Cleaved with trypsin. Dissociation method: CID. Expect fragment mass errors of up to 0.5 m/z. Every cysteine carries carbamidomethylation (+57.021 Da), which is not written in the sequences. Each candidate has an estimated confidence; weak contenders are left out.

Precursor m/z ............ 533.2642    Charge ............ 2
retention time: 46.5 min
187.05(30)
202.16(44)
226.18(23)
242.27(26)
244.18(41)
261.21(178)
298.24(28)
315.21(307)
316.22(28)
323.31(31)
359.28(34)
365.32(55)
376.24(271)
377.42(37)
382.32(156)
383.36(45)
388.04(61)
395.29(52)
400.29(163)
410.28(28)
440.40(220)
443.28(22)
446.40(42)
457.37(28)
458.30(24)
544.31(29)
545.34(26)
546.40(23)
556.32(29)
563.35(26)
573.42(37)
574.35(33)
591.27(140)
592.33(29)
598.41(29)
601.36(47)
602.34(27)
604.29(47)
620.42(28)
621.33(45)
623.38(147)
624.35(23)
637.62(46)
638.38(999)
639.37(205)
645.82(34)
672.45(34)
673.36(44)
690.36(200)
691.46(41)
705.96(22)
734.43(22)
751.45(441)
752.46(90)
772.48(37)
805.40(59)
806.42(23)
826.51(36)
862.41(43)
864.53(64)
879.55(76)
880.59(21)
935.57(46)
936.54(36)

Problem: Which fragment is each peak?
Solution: 261.21 -> y2, 376.24 -> y3, 638.38 -> y5, 751.45 -> y6, 879.55 -> y7, 440.40 -> y7 2+, 187.05 -> b2, 315.21 -> b3, 591.27 -> b5, 690.36 -> b6, 805.40 -> b7, 244.18 -> y2-NH3, 359.28 -> y3-NH3, 457.37 -> y4-H2O, 620.42 -> y5-H2O, 621.33 -> y5-NH3, 734.43 -> y6-NH3, 298.24 -> b3-NH3, 410.28 -> b4-H2O, 672.45 -> b6-H2O, 673.36 -> b6-NH3, 400.29 -> a4, 563.35 -> a5, 377.42 -> y3 iso1, 592.33 -> b5 iso1, 639.37 -> y5 iso1, 691.46 -> b6 iso1, 752.46 -> y6 iso1, 806.42 -> b7 iso1, 880.59 -> y7 iso1

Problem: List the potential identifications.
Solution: ADQIYVDNK (prob. 0.99)

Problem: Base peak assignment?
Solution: Assignment for m/z 638.38: y5, i.e. the last 5 residues (YVDNK), charge 1+.

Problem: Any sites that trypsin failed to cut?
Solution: It has none.

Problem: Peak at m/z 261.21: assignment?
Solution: The m/z 261.21 peak is y2, meaning the last 2 residues (NK), charge 1+.

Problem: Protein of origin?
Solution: ATPase (B9G79_05365, A0A1Z3ND71, Bdellovibrio bacteriovorus), residues 217 to 225 (other genes whose proteins hold it: 1).